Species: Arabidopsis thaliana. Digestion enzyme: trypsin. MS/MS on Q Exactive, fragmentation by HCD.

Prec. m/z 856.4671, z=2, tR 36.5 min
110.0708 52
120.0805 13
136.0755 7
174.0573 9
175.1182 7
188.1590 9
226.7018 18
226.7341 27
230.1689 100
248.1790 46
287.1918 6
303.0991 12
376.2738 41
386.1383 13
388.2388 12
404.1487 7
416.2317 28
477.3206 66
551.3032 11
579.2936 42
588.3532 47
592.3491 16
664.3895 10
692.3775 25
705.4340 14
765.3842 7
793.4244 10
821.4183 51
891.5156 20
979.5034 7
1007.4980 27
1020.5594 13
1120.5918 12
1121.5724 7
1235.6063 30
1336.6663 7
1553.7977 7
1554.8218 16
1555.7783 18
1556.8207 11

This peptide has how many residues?
Number of residues: 10.

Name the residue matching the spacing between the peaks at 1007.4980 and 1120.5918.
The spacing of 113.0938 matches leucine or isoleucine (L/I), whose residue mass is 113.0841.

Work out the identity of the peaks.
intact tag = 230.1689 | y2 = 477.3206 | b5 = 821.4183 | b3 = 579.2936 | y1 = 376.2738 | b8 = 1235.6063 | b2 = 416.2317 | b6 = 1007.4980 | b4 = 692.3775 | y5 = 891.5156 | y3 = 592.3491 | y4 = 705.4340 | y6 = 1020.5594 | b7 = 1120.5918 | a2 = 388.2388 | a3 = 551.3032 | a5 = 793.4244 | a4 = 664.3895 | immonium Y = 136.0755 | b9 = 1336.6663 | a6 = 979.5034 | b1 = 287.1918

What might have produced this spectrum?
[TMT6plex]-GEYIEWLDTK[TMT6plex]
Assignment confidence: confident, 99%